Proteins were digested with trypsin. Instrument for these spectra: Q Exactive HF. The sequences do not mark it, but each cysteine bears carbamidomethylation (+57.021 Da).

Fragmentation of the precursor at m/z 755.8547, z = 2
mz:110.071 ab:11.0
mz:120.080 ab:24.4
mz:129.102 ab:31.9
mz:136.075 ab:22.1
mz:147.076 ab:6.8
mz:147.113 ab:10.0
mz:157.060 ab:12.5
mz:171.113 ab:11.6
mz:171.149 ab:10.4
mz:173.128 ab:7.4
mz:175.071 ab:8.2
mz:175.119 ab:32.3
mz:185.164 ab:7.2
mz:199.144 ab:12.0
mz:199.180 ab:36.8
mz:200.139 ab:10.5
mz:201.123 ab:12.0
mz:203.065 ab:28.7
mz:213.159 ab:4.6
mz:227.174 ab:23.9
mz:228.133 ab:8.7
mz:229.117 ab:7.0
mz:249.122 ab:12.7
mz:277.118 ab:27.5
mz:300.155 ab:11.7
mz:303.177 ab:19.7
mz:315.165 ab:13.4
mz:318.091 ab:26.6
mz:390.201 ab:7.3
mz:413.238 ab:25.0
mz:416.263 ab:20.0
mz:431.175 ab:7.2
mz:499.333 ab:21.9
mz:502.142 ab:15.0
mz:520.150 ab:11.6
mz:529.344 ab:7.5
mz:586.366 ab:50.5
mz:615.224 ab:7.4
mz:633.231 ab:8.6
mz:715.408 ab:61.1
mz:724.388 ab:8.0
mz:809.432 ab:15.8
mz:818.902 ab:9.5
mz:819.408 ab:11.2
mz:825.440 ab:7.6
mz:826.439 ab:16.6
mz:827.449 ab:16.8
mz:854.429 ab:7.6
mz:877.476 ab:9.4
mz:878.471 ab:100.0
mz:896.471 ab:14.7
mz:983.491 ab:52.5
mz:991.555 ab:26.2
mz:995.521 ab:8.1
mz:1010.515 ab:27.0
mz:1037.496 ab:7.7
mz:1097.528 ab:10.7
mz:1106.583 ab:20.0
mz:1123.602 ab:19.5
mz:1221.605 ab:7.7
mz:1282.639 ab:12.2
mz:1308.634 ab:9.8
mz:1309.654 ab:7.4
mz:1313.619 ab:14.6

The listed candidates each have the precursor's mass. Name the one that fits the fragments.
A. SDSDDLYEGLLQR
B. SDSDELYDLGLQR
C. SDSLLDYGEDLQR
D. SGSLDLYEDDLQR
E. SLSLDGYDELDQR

It is A, SDSDDLYEGLLQR. In terms of matched b and y ions, the counts are 14 for A, 8 for B, 6 for C, 3 for D and 3 for E.

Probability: 99%
Interpreted peaks:
- Y immonium, 136.075
- internal GL, 171.113
- a2, 175.071
- y1, 175.119
- internal LL-CO, 199.180
- internal DL-CO, 201.123
- b2, 203.065
- internal LL, 227.174
- internal DL, 229.117
- internal EGL, 300.155
- y2, 303.177
- internal DSD, 318.091
- internal EGLL, 413.238
- y3, 416.263
- internal SDDL, 431.175
- b5-H2O, 502.142
- b5, 520.150
- y4, 529.344
- y5, 586.366
- b6-H2O, 615.224
- b6, 633.231
- y6, 715.408
- y7, 878.471
- y8, 991.555
- y9, 1106.583
- y10, 1221.605
- y11, 1308.634